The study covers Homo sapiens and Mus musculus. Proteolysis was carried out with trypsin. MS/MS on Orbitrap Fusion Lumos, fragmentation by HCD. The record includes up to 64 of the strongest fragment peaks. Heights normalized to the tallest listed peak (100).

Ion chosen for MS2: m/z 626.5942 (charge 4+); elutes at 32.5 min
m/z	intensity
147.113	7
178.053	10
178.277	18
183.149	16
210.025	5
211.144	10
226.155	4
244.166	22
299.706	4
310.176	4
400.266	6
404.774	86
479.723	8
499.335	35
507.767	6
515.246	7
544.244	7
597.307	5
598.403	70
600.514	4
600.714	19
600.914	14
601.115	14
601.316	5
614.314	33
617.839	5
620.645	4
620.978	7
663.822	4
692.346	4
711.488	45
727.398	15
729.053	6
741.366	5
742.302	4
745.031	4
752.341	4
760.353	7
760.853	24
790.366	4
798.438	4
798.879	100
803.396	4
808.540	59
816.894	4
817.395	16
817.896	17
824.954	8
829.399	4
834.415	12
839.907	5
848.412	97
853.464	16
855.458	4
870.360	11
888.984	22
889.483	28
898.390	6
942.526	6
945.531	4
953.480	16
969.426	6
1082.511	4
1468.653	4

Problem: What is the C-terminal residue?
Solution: Lysine, symbol K.

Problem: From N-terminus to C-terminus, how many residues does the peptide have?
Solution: It contains 23 residues.

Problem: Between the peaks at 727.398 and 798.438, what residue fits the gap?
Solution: Subtraction gives 71.040, which matches the residue mass of alanine (A) (71.037).

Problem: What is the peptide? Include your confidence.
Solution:
1) KAGEEVIAGPEREN(deam)DVPLVVRPK, fairly high

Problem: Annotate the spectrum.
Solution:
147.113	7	y1
178.053	10	?
178.277	18	?
183.149	16	PL-CO internal
210.025	5	?
211.144	10	PL internal
226.155	4	y2-H2O
244.166	22	y2
299.706	4	y5 2+
310.176	4	?
400.266	6	y3
404.774	86	y7 2+
479.723	8	?
499.335	35	y4
507.767	6	?
515.246	7	b5
544.244	7	?
597.307	5	?
598.403	70	y5
600.514	4	?
600.714	19	?
600.914	14	?
601.115	14	?
601.316	5	?
614.314	33	b6
617.839	5	?
620.645	4	?
620.978	7	?
663.822	4	?
692.346	4	?
711.488	45	y6
727.398	15	b7
729.053	6	?
741.366	5	b14 2+
742.302	4	PEREN(deam)D internal
745.031	4	?
752.341	4	?
760.353	7	?
760.853	24	?
790.366	4	b15-NH3 2+
798.438	4	b8
798.879	100	b15 2+
803.396	4	?
808.540	59	y7
816.894	4	?
817.395	16	?
817.896	17	?
824.954	8	y14 2+
829.399	4	?
834.415	12	?
839.907	5	b16-NH3 2+
848.412	97	b16 2+
853.464	16	y15 2+
855.458	4	b9
870.360	11	?
888.984	22	y16 2+
889.483	28	y16 2+ isotope
898.390	6	?
942.526	6	?
945.531	4	y17 2+
953.480	16	b18 2+
969.426	6	?
1082.511	4	?
1468.653	4	?

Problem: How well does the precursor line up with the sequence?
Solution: The deviation from the calculated m/z of 626.5933 is +1.4 ppm.

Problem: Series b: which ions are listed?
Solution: b5, b6, b7, b8, b9, b14, b15, b16 and b18.

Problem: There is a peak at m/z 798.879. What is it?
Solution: m/z 798.879 is labelled b15 2+, which refers to the first 15 residues (KAGEEVIAGPEREND), charge 2+.

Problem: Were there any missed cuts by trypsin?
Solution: The number of missed sites is 2: after K1 and R12.